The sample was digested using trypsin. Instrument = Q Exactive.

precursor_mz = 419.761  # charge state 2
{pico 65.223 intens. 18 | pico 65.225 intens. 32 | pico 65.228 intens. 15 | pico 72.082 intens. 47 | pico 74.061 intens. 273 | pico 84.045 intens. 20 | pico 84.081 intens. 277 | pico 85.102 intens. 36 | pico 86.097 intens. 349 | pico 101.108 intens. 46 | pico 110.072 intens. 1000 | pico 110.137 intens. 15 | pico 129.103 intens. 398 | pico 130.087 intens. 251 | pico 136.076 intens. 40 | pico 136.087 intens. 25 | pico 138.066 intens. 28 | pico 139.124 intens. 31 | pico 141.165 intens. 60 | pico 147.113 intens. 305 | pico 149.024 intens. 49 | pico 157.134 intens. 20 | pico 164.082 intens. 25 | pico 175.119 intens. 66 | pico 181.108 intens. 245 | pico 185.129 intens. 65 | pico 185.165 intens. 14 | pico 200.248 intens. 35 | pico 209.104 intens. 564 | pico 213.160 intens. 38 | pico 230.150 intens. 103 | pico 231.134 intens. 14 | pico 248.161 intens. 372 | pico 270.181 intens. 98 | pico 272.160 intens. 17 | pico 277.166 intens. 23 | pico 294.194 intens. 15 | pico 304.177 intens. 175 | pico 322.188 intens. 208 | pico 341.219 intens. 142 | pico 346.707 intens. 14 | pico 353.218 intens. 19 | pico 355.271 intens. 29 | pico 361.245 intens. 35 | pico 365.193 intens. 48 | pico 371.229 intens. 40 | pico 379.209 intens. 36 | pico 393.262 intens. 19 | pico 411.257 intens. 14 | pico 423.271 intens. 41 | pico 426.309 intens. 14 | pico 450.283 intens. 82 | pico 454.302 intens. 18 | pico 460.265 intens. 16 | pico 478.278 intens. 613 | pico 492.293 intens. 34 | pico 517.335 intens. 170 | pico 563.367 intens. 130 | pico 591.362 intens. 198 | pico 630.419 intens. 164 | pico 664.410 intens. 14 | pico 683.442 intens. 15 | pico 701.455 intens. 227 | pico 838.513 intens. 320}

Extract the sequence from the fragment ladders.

The 2+ precursor ion, m/z 419.761, has neutral mass 837.507 Da.

y ladder as read from the C-terminus, with water plus a proton (19.018) as the base:
y1 147.113: +128.095 = K
y2 248.161: +101.048 = T
y3 361.245: +113.084 = L/I
y? 517.335: +156.090 = maybe R, or G + V; order not shown
y? 630.419: +113.084 = L/I
y? 701.455: +71.036 = A
Subtract the last y ion from the whole peptide (MH+): 137.06 = H

b series | from N-terminus | start H+ (1.007):
b2 209.104: +208.097 = maybe A + H; order not shown
b3 322.188: +113.084 = L/I
b? 478.278: +156.090 = maybe R, or G + V; order not shown
b? 591.362: +113.084 = L/I
From the last b ion to the whole peptide (MH+ - H2O): 229.14 = maybe K + T; order not shown

Combined: HAL<gap 156.090>LTK. These steps give only the mass of each gap. Read L as L or I.

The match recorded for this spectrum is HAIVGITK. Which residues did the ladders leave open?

VG accounts for the 156.090 gap (calc. 156.090).
Whole peptide: calculated 837.507 Da, measured 837.507.

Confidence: 0.98
Ion assignments: V immonium = 72.082 | T immonium = 74.061 | K-NH3 immonium = 84.081 | L/I immonium = 86.097 | K immonium = 101.108 | H immonium = 110.072 | y1-H2O = 129.103 | y1-NH3 = 130.087 | y1 = 147.113 | int AI-CO = 157.134 | a2 = 181.108 | int AI = 185.129 | int IV-CO = 185.165 | b2 = 209.104 | int IV = 213.160 | y2-H2O = 230.150 | y2-NH3 = 231.134 | y2 = 248.161 | int IVG = 270.181 | int GIT = 272.160 | a3 = 294.194 | b3-H2O = 304.177 | b3 = 322.188 | int AIVG = 341.219 | b7²⁺ = 346.707 | y3 = 361.245 | int VGIT = 371.229 | a5 = 450.283 | b5-H2O = 460.265 | b5 = 478.278 | y5 = 517.335 | a6 = 563.367 | b6 = 591.362 | y6 = 630.419 | y7-H2O = 683.442 | y7 = 701.455 | precursor = 838.513